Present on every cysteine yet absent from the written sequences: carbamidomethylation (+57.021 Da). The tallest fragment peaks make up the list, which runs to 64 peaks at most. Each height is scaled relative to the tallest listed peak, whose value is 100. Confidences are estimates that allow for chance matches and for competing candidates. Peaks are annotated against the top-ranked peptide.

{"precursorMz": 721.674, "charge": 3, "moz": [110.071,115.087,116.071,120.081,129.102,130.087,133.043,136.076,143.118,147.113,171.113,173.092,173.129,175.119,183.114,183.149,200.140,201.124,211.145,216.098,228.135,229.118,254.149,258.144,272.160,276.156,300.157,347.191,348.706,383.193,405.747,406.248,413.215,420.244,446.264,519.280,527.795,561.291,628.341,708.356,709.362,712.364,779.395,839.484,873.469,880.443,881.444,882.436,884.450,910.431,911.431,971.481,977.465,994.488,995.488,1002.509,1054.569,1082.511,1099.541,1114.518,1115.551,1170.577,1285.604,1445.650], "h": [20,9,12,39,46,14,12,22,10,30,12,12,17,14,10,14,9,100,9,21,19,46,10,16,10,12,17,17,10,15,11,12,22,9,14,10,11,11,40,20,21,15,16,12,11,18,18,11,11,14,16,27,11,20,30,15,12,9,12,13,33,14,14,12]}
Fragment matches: 147.113 -> y1; 276.156 -> y2; 413.215 -> y3; 884.450 -> y7; 971.481 -> y8; 1099.541 -> y9; 1170.577 -> y10; 1285.604 -> y11; 229.118 -> b2; 300.157 -> b3; 129.102 -> y1-H2O; 130.087 -> y1-NH3; 258.144 -> y2-H2O; 1082.511 -> y9-NH3; 383.193 -> b4-H2O; 201.124 -> a2; 272.160 -> a3; 110.071 -> H immonium; 120.081 -> F immonium; 133.043 -> C(cam) immonium
Peptide call: DLATVAFCDAQSTQEIHEK
Estimated confidence: 99%
Next best: none found
Chemical formula: C91H143N25O34S
Backbone bonds with an ion: 10 of 18
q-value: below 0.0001
Source protein: C-terminal-binding protein 2 (CTBP2, P56545)
Observed mass: 2162.000 Da

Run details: The sample was obtained from Homo sapiens. Sample conditions: material: integrin adhesion complexes from keratinocytes; time: 72 h culture; extract: DTBP-crosslinked integrin adhesion complex isolation, in-gel trypsin digestion. The protease used was trypsin. Instrument of acquisition: Q Exactive HF.